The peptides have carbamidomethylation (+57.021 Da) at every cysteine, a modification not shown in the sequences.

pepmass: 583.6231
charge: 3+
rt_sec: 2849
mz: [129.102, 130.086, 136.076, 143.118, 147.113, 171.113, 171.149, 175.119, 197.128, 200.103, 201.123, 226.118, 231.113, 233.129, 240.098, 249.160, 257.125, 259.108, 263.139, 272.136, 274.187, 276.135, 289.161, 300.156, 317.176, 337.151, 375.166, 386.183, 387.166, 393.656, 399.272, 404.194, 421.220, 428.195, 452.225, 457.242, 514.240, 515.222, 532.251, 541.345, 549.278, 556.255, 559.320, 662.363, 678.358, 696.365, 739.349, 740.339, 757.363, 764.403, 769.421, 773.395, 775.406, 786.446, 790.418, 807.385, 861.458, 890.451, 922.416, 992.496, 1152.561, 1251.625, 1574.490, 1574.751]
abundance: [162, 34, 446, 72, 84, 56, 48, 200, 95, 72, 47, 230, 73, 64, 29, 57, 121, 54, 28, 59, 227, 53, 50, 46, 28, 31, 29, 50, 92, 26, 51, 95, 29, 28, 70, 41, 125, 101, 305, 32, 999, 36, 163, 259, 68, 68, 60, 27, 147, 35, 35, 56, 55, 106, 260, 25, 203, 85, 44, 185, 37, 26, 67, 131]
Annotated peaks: imm Y = 136.08 | y1 = 175.12 | int. AQ = 200.10 | int. QP = 226.12 | int. QQ = 257.13 | b2-NH3 = 259.11 | y2-NH3 = 272.14 | b2 = 276.14 | y2 = 289.16 | int. PYN = 375.17 | b3-H2O = 386.18 | b3-NH3 = 387.17 | b3 = 404.19 | int. PQMA = 428.20 | y3 = 452.23 | b4-H2O = 514.24 | b4-NH3 = 515.22 | b4 = 532.25 | y4 = 549.28 | int. PQMAQ = 556.26 | y5 = 662.36 | b6-H2O = 739.35 | b6-NH3 = 740.34 | b6 = 757.36 | y6-NH3 = 773.40 | y6 = 790.42 | y7 = 861.46 | y8 = 992.50 | b13 = 1574.75
Match: QFQQPQMAQLPYNR
Match probability: 99%
Modifications: none; Formula: C77H117N23O22S; Theoretical neutral mass: 1747.8464 Da; Intensity explained: 68%

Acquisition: The specimen is from Schistosoma mansoni. Conditions of this sample: material: esophageal fragment; time: adult, 45 days after mouse infection. Cleavage enzyme: trypsin.